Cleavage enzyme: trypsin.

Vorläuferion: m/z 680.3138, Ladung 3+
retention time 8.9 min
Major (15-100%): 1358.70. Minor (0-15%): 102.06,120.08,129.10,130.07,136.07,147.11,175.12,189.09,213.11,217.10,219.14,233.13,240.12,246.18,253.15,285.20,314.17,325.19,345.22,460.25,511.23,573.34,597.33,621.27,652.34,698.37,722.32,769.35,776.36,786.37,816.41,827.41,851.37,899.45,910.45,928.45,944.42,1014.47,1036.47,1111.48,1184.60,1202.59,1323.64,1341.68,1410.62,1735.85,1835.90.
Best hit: KEEPITETPYETSEEEK
P(correct): 0.90
Mods: none
Molecular formula: C87H135N19O37
Calculated mass: 2037.9266 Da
Precursor error: -3.5 ppm
Intensity explained: 14%
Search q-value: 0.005
Order taken from the database: K1-I5, P9-Y10, S13-K17
Annotation: y5 621.27; y6 +T 722.32; y7 +E 851.37; y9 +PY 1111.48; b5 597.33; b6 +T 698.37; b7 +E 827.41; b8 +T 928.45; y2-NH3 2+ 130.07; y13-H2O 2+ 769.35; b8-H2O 910.45; immonium E 102.06; immonium Y 136.07